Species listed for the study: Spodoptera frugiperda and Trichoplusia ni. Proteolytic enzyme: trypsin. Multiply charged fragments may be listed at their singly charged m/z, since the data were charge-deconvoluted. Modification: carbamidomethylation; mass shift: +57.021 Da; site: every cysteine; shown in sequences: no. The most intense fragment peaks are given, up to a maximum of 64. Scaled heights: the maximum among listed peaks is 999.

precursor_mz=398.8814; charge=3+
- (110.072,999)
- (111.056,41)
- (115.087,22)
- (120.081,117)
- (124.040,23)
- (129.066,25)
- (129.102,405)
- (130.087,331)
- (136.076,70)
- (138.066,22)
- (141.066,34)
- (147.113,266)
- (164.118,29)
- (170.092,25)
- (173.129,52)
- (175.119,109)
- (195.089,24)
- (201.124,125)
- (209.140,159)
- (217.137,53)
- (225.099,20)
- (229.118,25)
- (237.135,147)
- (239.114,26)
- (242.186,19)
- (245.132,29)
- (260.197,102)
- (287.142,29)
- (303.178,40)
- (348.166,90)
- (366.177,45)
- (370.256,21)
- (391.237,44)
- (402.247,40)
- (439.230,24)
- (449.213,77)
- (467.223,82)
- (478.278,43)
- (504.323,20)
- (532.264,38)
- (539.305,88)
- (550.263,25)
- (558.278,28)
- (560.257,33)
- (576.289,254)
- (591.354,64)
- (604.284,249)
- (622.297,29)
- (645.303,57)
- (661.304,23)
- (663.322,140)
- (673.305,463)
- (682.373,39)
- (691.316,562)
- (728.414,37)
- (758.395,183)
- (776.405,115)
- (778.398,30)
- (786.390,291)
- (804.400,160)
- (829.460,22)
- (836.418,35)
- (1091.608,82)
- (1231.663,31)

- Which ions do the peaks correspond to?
  - imm(H), 110.072
- y1-H2O, 129.102
- y1-NH3, 130.087
- y1, 147.113
- int. SL-CO, 173.129
- int. SL, 201.124
- a2, 209.140
- int. LM-CO, 217.137
- int. HS, 225.099
- int. VE, 229.118
- b2, 237.135
- int. TH, 239.114
- y2-H2O, 242.186
- int. LM, 245.132
- y2, 260.197
- b3-H2O, 348.166
- b3, 366.177
- y3, 391.237
- a4, 439.230
- b4-H2O, 449.213
- b4, 467.223
- y4, 504.323
- a5, 576.289
- y5, 591.354
- b5, 604.284
- a6, 663.322
- b6-H2O, 673.305
- b6, 691.316
- y6, 728.414
- a7, 776.405
- b7-H2O, 786.390
- b7, 804.400
- y7, 829.460

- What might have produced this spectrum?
  HVETHSLMLK 99%

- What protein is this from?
  Small ribosomal subunit protein mS33 (LOC118263969, A0A9R0EGS3, Spodoptera frugiperda), residues 66 to 75 (shared; other genes: 2).

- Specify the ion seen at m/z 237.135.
  The m/z 237.135 peak is b2, meaning the first 2 residues (HV), charge 1+.